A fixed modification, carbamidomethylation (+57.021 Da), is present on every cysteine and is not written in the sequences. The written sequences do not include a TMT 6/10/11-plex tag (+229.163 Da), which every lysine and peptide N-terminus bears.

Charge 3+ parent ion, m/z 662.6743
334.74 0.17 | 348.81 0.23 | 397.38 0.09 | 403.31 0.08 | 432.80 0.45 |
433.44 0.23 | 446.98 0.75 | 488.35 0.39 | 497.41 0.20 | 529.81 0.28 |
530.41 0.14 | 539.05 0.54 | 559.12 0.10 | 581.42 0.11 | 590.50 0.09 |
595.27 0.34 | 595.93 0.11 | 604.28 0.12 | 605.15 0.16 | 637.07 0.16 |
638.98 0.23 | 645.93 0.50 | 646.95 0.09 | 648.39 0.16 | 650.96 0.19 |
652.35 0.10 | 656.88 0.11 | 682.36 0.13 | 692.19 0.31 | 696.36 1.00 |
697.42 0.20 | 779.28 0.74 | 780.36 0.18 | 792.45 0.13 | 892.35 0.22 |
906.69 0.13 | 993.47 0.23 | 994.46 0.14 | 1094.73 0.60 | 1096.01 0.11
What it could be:
  QGSGHPVTTISSSDVER [99%]
Modified residues: only the fixed ones
Monoisotopic mass: 1985.0017 Da
Precursor error: -0.3 ppm
Intensity explained: 70%
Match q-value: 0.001
From protein: Protein mono-ADP-ribosyltransferase PARP12 (Parp12, Q8BZ20)
Position in protein: 404-420
Neutral mass: 1985.001 Da
Fragment annotation: y3 = 403.31, y5 = 605.15, y6 = 692.19, y7 = 779.28, y12^2+ = 645.93, b4 = 559.12, b5 = 696.36, b5^2+ = 348.81, b6^2+ = 397.38, b10^2+ = 604.28, b14^2+ = 792.45, b16^2+ = 906.69, b10-18^2+ = 595.27, b11-18^2+ = 638.98, b12-18^2+ = 682.36, y8^2+ or b7^2+ = 446.98, b8-18^2+ or y9-18^2+ = 488.35, y9^2+ or b8^2+ = 497.41, y8 or b7 = 892.35, y9 or b8 = 993.47, b9 or y10 = 1094.73, parent-18^3+ = 656.88, b5 13C = 697.42, y7 13C = 780.36

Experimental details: The study's record names Homo sapiens and Mus musculus. Sample details: material: sorted blood reticulocytes; method: TMT multiplexed, SPS-MS3 with FAIMS; fraction: BPRP fraction 07. Digest: trypsin. The data were collected using CID fragmentation. The fragment scans are low resolution (about ±0.5 m/z).